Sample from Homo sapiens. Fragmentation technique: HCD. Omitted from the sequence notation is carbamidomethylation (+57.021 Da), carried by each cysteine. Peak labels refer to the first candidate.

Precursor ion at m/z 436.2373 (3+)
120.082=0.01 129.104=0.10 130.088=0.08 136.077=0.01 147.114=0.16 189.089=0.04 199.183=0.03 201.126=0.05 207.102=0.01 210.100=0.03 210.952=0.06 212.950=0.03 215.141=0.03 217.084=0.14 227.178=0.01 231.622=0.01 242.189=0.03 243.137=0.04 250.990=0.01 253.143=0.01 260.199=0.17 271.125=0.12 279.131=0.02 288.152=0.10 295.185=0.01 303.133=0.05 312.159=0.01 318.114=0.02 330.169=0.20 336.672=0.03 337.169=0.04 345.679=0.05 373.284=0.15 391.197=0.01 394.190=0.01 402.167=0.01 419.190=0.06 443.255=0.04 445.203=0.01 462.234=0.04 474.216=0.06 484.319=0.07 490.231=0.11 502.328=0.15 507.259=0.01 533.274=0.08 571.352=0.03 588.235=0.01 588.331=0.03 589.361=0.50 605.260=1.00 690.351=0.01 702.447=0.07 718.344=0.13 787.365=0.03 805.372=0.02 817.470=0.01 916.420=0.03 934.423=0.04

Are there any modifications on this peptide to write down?
No modifications to list.

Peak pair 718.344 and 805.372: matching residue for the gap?
Measured gap 87.028 versus residue mass 87.032: a match to serine (S).

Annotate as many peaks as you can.
147.11 y1
260.20 y2
373.28 y3
502.33 y4
589.36 y5
295.19 y5++
702.45 y6
817.47 y7
588.33 y10++
288.15 b2
419.19 b3
210.10 b3++
490.23 b4
605.26 b5
303.13 b5++
718.34 b6
805.37 b7
934.42 b8
129.10 y1-H2O
130.09 y1-NH3
242.19 y2-H2O
484.32 y4-H2O
571.35 y5-H2O
271.13 b2-NH3
402.17 b3-NH3
588.24 b5-NH3
787.37 b7-H2O
394.19 b7-H2O++
391.20 a3
462.23 a4
690.35 a6
189.09 int(SE-CO)
199.18 int(LL-CO)
201.13 int(LS)
215.14 int(EL-CO)
217.08 int(SE)
227.18 int(LL)
243.14 int(EL)
312.16 int(LSE-H2O)
318.11 int(MAD)
330.17 int(LSE)
443.26 int(LSEL)
474.22 int(RMAD)

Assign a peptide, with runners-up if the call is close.
MRMADLSELLK (99%)

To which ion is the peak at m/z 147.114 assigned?
m/z 147.114: y1, the last residue (K), charge 1+.